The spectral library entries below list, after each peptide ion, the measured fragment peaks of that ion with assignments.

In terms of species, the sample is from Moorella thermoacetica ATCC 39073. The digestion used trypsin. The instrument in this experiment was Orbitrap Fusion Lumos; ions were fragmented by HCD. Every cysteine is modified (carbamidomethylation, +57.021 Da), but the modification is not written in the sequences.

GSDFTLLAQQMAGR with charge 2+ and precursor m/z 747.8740
110.072 123
120.081 155 immonium F
175.119 174 y1
178.253 66
199.181 325
201.124 75
227.176 315
232.140 132 y2
235.107 73
242.077 166 b3-18
260.086 93 b3
303.179 107 y3
379.161 65
434.219 123 y4
490.194 87 b5-18
508.206 67 b5
558.250 75
562.278 145 y5
603.277 132 b6-18
638.668 74
673.312 82 y6-17
690.336 362 y6
761.373 999 y7
775.403 93
795.419 79
796.423 81
831.946 114
874.457 898 y8
888.470 71
888.966 238
909.466 65
910.463 78
957.499 118
987.541 486 y9
1023.506 140
1024.507 229
1088.589 364 y10
1154.547 104
1155.549 268
1268.632 247
Confidence in the match: 0.99

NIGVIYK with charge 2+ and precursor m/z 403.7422
120.081 50
129.103 295 y1-18
130.087 144 y1-17
136.076 309 immonium Y
141.102 115
147.113 280 y1
155.118 229
157.134 59
159.113 42
173.129 43
175.119 154
183.113 177
200.140 999 a2
225.160 56
228.135 86 b2
244.166 205
249.160 79 IY-28 internal
270.181 318 IGV internal
277.155 44 IY internal
280.166 104
288.203 41
292.166 88 y2-18
310.176 633 y2
322.176 53
350.171 110
351.713 383
372.670 133
386.716 157
393.250 60
407.229 44
423.261 215 y3
433.245 49 GVIY internal
463.255 102
508.278 66
522.330 54 y4
556.313 46
579.351 547 y5
621.365 96
702.420 90
708.393 96
Confidence in the match: 0.99

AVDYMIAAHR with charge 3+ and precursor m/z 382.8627
110.072 597 immonium H
136.076 172 immonium Y
143.118 656 a2
157.134 264
171.114 120 b2
175.119 460 y1
178.236 65
178.256 89
187.108 130
201.123 102
204.134 95
213.087 67
217.137 111
251.103 719
251.147 104
253.093 333
267.116 95
279.098 345
304.176 78
312.182 71 y2
322.187 80
334.149 75
335.211 421
352.161 140
366.178 93
411.555 594
432.739 220
437.216 151
441.251 657
454.252 716 y4
490.786 999
513.315 374
535.256 89
548.299 746
550.308 77 y5-17
567.337 560 y5
616.828 229
698.378 390 y6
767.416 86
864.466 162
Confidence in the match: 0.99

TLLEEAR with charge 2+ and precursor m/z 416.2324
120.081 11
129.102 18
142.123 21
143.118 35
158.093 30 y1-17
169.134 14
175.119 95 y1
178.244 14
187.144 961 a2
199.181 32
215.139 205 b2
216.124 12
229.130 37 y2-17
243.134 48 LE internal
246.156 205 y2
340.162 25
345.977 11
357.188 12 y3-18
358.173 17 y3-17
372.177 23 LEE internal
375.199 137 y3
420.176 13
443.214 10 LEEA internal
486.230 30 y4-18
487.217 12 y4-17
504.242 308 y4
582.289 11
599.317 14 y5-18
600.298 29 y5-17
617.326 999 y5
730.410 59 y6
Confidence in the match: 0.99